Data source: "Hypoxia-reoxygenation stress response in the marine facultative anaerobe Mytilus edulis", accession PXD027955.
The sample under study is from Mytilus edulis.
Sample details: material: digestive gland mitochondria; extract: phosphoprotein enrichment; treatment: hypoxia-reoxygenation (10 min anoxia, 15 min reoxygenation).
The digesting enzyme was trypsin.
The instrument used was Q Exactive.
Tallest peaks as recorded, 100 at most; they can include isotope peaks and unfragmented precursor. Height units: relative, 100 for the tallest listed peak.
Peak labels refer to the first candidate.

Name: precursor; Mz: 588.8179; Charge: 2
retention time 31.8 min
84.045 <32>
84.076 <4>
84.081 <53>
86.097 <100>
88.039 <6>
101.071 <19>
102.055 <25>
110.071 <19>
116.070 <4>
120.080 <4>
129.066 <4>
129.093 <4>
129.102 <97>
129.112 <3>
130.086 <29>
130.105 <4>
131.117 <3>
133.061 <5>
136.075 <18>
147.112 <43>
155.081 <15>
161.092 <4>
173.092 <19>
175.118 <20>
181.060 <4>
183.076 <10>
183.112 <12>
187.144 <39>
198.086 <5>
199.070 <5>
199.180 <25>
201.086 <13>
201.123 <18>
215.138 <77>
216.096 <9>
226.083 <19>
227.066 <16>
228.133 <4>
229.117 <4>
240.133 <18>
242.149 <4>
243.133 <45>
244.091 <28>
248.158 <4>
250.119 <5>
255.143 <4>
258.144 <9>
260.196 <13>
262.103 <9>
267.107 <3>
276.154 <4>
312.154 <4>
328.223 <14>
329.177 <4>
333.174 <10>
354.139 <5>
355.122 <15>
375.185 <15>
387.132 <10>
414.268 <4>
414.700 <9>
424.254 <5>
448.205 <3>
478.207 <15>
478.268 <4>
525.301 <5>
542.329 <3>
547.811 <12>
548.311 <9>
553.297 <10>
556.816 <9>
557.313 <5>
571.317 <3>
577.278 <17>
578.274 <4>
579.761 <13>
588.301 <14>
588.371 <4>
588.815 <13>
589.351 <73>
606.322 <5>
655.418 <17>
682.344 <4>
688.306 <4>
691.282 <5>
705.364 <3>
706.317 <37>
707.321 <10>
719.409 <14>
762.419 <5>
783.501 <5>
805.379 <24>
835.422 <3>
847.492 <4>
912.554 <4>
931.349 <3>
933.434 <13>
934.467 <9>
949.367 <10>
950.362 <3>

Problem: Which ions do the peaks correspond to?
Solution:
mz,ion
84.045,E-H2O immonium
84.081,K-NH3 immonium
86.097,L/I immonium
101.071,Q immonium
102.055,a1
129.102,y1-H2O
130.086,y1-NH3
130.105,y1-H2O iso1
147.112,y1
173.092,a2
183.076,b2-H2O
201.086,b2
260.196,y2
414.268,y4-CH4SO
414.700,b7-H2O++
424.254,y7++
478.268,y4
542.329,y5-CH4SO
553.297,b5-H2O
556.816,prec-CH4SO++
557.313,prec-CH4SO++ iso1
588.815,prec++
606.322,y5
682.344,b6-NH3
719.409,y6
783.501,y7-CH4SO
847.492,y7
912.554,y8-CH4SO

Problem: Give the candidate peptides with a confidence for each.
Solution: EAEKLQM[+15.9949]ALK
Confidence: 0.99
Other possibilities: none